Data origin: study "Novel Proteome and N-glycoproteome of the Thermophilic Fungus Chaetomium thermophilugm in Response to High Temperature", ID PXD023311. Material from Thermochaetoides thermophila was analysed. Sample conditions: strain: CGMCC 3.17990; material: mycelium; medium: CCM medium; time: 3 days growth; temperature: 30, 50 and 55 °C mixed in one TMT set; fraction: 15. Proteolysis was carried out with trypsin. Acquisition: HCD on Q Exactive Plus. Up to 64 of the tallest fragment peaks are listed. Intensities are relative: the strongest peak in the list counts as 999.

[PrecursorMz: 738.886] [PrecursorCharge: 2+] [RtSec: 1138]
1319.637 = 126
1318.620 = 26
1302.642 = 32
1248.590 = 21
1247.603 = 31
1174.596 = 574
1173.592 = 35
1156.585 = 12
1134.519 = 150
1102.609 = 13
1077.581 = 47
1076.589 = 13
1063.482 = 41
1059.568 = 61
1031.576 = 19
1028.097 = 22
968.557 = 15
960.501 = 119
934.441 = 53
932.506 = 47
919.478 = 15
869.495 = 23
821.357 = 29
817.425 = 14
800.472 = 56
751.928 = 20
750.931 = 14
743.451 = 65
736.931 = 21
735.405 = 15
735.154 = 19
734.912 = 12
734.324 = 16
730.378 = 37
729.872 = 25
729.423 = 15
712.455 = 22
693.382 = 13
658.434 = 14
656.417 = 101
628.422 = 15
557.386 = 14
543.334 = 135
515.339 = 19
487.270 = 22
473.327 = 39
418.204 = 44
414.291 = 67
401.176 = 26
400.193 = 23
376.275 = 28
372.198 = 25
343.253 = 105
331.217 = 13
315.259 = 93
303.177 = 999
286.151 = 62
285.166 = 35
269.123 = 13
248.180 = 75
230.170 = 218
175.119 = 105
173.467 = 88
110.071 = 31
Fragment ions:
- y1, 175.119
- whole tag, 230.170
- y2-H2O, 285.166
- y2-NH3, 286.151
- y2, 303.177
- a1, 315.259
- b1, 343.253
- y3-H2O, 400.193
- y3-NH3, 401.176
- b2, 414.291
- y3, 418.204
- a3, 515.339
- b3, 543.334
- a4, 628.422
- b4, 656.417
- precursor-NH3²⁺, 730.378
- y6, 734.324
- b5, 743.451
- b6, 800.472
- y7, 821.357
- a7, 932.506
- y8, 934.441
- b7, 960.501
- a8, 1031.576
- b8, 1059.568
- y9, 1063.482
- y10, 1134.519
- b9-H2O, 1156.585
- b9, 1174.596
First choice: (tmt)-IAELSGC(cam)VN(deam)QR, secure, 99%
PTMs: a TMT 6/10/11-plex tag on the N-terminus, carbamidomethylation on C7 and deamidation on N9 | Elemental formula: C58[13C]4H106N17[15N]O21S | Bond coverage: 10 of 10 | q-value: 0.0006 | From protein: Aminopeptidase-like protein (CTHT_0065300, G0SG74) | Protein positions: 439-449 | Species: Chaetomium thermophilum | Measured neutral mass: 1475.757 Da | Residues whose order the peaks leave open: none